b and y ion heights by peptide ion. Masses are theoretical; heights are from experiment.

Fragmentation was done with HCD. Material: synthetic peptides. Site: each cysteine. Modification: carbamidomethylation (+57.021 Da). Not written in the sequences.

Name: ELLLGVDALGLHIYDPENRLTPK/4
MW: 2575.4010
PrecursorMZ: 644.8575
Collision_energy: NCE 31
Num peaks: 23
147.113 8 y1
243.134 58 b2
244.166 16 y2
356.218 30 b3
364.724 3 y6^2
477.772 100 y8^2
589.325 4 y15^3
613.004 9 y16^3
651.346 31 y17^3
673.359 6 y11^2
684.369 15 y18^3
703.376 89 y19^3
741.071 33 y20^3
741.889 19 y12^2
798.431 9 y13^2
826.941 46 y14^2
883.483 31 y15^2
919.002 14 y16^2
954.537 14 y8
976.515 43 y17^2
1026.050 7 y18^2
1054.560 32 y19^2
1232.627 6 y10

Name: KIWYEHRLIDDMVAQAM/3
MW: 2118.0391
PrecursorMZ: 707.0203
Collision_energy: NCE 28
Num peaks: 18
150.058 59 y1
221.095 44 y2
242.186 2 b2
349.154 5 y3
420.191 2 y4
428.266 2 b3
563.811 2 b8^2
620.353 3 b9^2
631.815 1 y11^2
677.867 6 b10^2
720.372 2 b5
735.380 30 b11^2
800.901 84 b12^2
850.435 100 b13^2
857.430 2 b6
885.953 70 b14^2
949.983 64 b15^2
985.501 18 b16^2

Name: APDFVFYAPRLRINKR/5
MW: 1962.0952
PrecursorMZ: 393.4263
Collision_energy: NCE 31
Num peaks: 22
169.097 3 b2
175.119 18 y1
265.674 1 y4^2
284.124 19 b3
303.214 1 y2
343.725 1 y5^2
351.565 5 y8^3
375.244 14 y9^3
417.257 1 y3
429.598 78 y10^3
431.193 10 b4
478.621 100 y11^3
511.644 13 y12^3
526.844 5 y8^2
530.261 2 b5
530.341 2 y4
560.667 6 y13^3
562.362 6 y9^2
599.009 8 y14^3
643.894 6 y10^2
717.428 5 y11^2
766.962 1 y12^2

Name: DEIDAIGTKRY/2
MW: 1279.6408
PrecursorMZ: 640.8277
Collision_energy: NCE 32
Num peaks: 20
245.077 81 b2
312.677 1 y5^2
338.182 6 y2
358.161 10 b3
369.219 4 y6^2
404.737 12 y7^2
462.251 17 y8^2
466.277 6 y3
473.188 17 b4
518.793 26 y9^2
544.225 19 b5
550.291 4 b10^2
567.325 8 y4
583.314 7 y10^2
624.346 98 y5
657.309 1 b6
737.430 49 y6
808.468 51 y7
923.495 100 y8
1036.579 23 y9

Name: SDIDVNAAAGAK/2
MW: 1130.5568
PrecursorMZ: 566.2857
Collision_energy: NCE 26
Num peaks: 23
147.113 2 y1
203.066 27 b2
218.150 2 y2
275.171 8 y3
316.150 12 b3
346.208 8 y4
351.201 2 y8^2
408.714 1 y9^2
417.246 9 y5
431.177 26 b4
465.256 21 y10^2
488.283 13 y6
530.246 8 b5
602.326 64 y7
644.289 1 b6
701.394 43 y8
715.326 2 b7
786.363 1 b8
816.421 100 y9
857.400 1 b9
929.505 23 y10
985.458 1 b11
1044.532 1 y11

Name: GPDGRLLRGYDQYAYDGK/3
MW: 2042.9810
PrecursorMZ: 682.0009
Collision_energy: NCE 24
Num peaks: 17
147.113 10 y1
204.134 75 y2
270.108 2 b3
319.161 7 y3
433.254 3 b8^2
482.225 4 y4
483.231 1 b5
553.262 3 y5
600.810 44 b11^2
664.839 6 b12^2
716.325 2 y6
746.371 9 b13^2
781.889 13 b14^2
844.384 9 y7
863.421 16 b15^2
920.934 100 b16^2
949.445 16 b17^2

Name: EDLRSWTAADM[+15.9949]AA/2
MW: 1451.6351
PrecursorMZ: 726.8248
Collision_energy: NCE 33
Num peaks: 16
161.092 31 y2
245.077 10 b2
308.127 25 y3
423.154 10 y4
480.233 12 b8^2
514.262 15 b4
515.751 8 b9^2
573.265 35 b10^2
601.294 14 b5
646.782 6 b11^2
787.373 28 b6
888.421 51 b7
959.458 66 b8
1030.495 61 b9
1145.522 100 b10
1292.558 15 b11